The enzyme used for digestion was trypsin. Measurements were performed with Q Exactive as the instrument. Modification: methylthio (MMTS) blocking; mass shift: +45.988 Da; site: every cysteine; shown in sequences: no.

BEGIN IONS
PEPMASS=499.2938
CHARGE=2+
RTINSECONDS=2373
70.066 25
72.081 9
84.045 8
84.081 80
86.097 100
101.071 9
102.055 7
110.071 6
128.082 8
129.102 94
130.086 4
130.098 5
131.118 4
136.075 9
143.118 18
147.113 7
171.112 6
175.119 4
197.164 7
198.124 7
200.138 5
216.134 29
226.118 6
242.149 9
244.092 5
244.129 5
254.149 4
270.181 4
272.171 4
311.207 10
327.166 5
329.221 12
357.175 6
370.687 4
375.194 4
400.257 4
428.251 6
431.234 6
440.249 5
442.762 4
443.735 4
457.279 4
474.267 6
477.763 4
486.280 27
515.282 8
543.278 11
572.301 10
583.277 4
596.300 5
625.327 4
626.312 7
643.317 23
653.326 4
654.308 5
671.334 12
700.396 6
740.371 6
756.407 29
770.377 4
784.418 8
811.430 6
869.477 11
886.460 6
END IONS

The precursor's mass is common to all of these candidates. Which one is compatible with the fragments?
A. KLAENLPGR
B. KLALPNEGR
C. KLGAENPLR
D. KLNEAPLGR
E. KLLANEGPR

Option E.

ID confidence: 99%
Fragment matches: 70.066: P immonium | 84.045: E-H2O immonium | 84.081: K-NH3 immonium | 86.097: L/I immonium | 102.055: E immonium | 175.119: y1 | 272.171: y2 | 643.317: y6 | 756.407: y7 | 869.477: y8